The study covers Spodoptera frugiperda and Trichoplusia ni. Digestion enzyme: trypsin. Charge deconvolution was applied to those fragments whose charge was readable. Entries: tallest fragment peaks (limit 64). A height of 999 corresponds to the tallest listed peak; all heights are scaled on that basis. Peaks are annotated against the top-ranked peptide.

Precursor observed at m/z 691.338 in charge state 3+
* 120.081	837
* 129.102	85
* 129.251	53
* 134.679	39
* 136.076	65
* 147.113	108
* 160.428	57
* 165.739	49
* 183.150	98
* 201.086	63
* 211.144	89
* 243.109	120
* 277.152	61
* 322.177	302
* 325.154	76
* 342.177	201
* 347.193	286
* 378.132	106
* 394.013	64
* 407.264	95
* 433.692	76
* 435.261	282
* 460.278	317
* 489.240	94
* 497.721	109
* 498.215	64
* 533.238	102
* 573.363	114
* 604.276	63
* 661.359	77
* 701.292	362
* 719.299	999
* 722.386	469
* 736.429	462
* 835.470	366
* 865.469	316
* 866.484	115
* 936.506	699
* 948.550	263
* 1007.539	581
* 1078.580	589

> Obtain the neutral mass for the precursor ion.
Evaluating 3 × (m/z − 1.00728) gives 2070.992 Da.

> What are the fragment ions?
147.113 y1 | 347.193 y3 | 460.278 y4 | 573.363 y5 | 736.429 y6 | 865.469 y7 | 936.506 y8 | 1007.539 y9 | 1078.580 y10 | 243.109 b2 | 342.177 b3 | 489.240 b4 | 604.276 b5 | 719.299 b6 | 129.102 y1-H2O | 325.154 b3-NH3 | 701.292 b6-H2O | 201.086 int AE | 378.132 int FDD | 120.081 imm. F | 136.076 imm. Y

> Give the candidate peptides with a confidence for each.
QNVFDDFQAAAEYLIAEK
Chance of being right: 99%
Lower-ranked matches: none in contention